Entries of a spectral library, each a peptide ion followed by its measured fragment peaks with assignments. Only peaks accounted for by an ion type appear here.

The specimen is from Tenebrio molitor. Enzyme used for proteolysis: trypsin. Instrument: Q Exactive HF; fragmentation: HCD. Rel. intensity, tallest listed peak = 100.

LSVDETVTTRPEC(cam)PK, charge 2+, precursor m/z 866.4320
129.10	87	y1-H2O
130.09	22	y1-NH3
147.11	47	y1
173.13	15	a2
201.12	34	b2
226.15	20	y2-H2O
244.17	54	y2
245.08	15	internal-DE
282.18	22	b3-H2O
302.13	16	internal-SVD
328.11	16	internal-DET-H2O
346.12	13	internal-DET
404.20	28	y3
415.21	21	b4
594.81	16	y10²⁺
630.29	38	y5
659.33	46	y11²⁺
716.84	20	y12²⁺
717.34	20	y12²⁺ M+1
766.38	41	y13²⁺
786.39	27	y6
809.89	30	y14²⁺
857.43	54	precursor-H2O²⁺
887.44	28	y7
988.49	100	y8
1087.55	46	y9
1102.59	35	b10
1188.60	55	y10
1317.65	20	y11
1328.67	27	b12
1432.67	32	y12
1488.70	21	b13
How sure: very strong

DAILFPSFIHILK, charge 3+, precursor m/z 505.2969
110.07	14	Imm-H
120.08	100	Imm-F
129.10	24	y1-H2O
130.09	15	y1-NH3
147.11	20	y1
157.10	9	internal-PS-CO
157.13	6	internal-AI-CO
159.08	43	a2
185.09	13	internal-PS
185.13	4	internal-AI
187.07	33	b2
187.14	3	y3²⁺
199.18	29	internal-IL-CO
207.11	4	internal-SF-CO
217.13	5	internal-FP-CO
227.17	16	internal-IL
233.16	29	internal-LF-CO
235.11	4	internal-SF
245.13	4	internal-FP
251.15	11	internal-IH
260.20	10	y2
261.16	6	internal-LF
272.16	8	a3
300.15	19	b3
364.23	5	internal-IHI
477.79	42	y8²⁺
485.25	8	internal-SFIH
510.34	14	y4
551.32	7	y9²⁺
582.30	18	internal-PSFIH
623.42	8	y5
695.38	15	internal-PSFIHI
770.49	13	y6
857.52	28	y7
954.58	27	y8
How sure: very strong

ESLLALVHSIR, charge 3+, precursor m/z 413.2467
110.07	18	Imm-H
157.13	41	internal-LA-CO
158.09	4	y1-NH3
173.13	14	internal-SL-CO
175.12	19	y1
185.13	47	internal-LA
185.16	11	internal-LV-CO
189.09	9	a2
199.07	14	b2-H2O
199.18	18	internal-LL-CO
201.12	10	internal-SL
213.16	3	internal-LV
217.08	5	b2
225.10	4	internal-HS
227.18	9	internal-LL
237.13	7	internal-VH
247.65	7	y4-H2O²⁺
256.65	64	y4²⁺
284.20	3	internal-ALV
288.20	5	y2
297.18	4	y5-H2O²⁺
298.21	17	internal-LLA
306.18	38	y5²⁺
312.15	5	b3-H2O
350.22	2	internal-LVH
362.73	27	y6²⁺
375.24	39	y3
398.25	49	y7²⁺
421.25	3	internal-ALVH
425.24	3	b4-H2O
454.79	19	y8²⁺
494.28	4	y4-H2O
495.27	5	y4-NH3
512.29	100	y4
594.34	2	y5-NH3
611.36	65	y5
724.45	28	y6
795.49	28	y7
908.56	4	y8
How sure: very strong

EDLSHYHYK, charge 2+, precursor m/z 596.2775
110.07	56	Imm-H
129.10	100	y1-H2O
130.09	37	y1-NH3
136.08	50	Imm-Y
147.11	72	y1
227.07	13	b2-H2O
245.08	37	b2
310.18	37	y2
374.18	13	y5²⁺
417.70	11	y6²⁺
447.23	23	y3
474.24	19	y7²⁺
564.24	18	b5-H2O
587.26	37	precursor-H2O²⁺
610.31	25	y4
727.31	16	b6-H2O
747.36	21	y5
834.38	28	y6
864.36	16	b7-H2O
How sure: very strong